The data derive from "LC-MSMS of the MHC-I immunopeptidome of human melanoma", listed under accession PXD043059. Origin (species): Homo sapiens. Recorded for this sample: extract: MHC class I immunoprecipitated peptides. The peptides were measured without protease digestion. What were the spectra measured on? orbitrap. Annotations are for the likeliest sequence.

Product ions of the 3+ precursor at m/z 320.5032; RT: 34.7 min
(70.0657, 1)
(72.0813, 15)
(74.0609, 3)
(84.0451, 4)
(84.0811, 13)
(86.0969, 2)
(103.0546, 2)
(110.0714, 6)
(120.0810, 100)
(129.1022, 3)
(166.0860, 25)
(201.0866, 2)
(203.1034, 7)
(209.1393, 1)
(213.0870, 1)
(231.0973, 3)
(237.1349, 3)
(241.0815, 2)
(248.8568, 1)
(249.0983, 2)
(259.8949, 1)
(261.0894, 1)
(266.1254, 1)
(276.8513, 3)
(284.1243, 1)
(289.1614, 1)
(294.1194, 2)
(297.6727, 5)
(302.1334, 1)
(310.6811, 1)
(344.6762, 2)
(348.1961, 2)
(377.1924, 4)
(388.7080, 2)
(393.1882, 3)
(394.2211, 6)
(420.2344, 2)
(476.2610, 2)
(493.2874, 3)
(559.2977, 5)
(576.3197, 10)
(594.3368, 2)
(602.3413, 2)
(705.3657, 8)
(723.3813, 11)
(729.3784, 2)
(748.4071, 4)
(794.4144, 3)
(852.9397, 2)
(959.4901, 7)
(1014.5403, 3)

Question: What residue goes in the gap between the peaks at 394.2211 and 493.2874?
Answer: That is a gap of 99.0663, so it matches valine (V) (residue mass 99.0684).

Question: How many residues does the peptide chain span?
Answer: 8 residues long.

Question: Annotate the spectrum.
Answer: 166.09 (y1); 394.22 (b3); 493.29 (b4); 594.34 (b5); 297.67 (b5 2+); 723.38 (b6); 794.41 (b7); 120.08 (b2-H2O 2+); 377.19 (b3-NH3); 476.26 (b4-NH3); 576.32 (b5-H2O); 289.16 (b5-NH3 2+); 705.37 (b6-H2O); 388.71 (b7-H2O 2+); 959.49 (prec); 201.09 (internal EA); 203.10 (internal TE-CO); 209.14 (internal HV-CO); 213.09 (internal TE-H2O); 231.10 (internal TE); 237.13 (internal HV); 266.13 (internal QH); 284.12 (internal TEA-H2O); 302.13 (internal TEA); 72.08 (imm V); 74.06 (imm T); 84.05 (imm E-H2O); 84.08 (imm K-NH3); 110.07 (imm H)

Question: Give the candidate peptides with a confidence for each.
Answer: KQHVTEAF, 0.98

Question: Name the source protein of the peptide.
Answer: D-3-phosphoglycerate dehydrogenase (PHGDH, O43175), residues 522 to 529.

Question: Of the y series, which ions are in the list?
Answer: y1.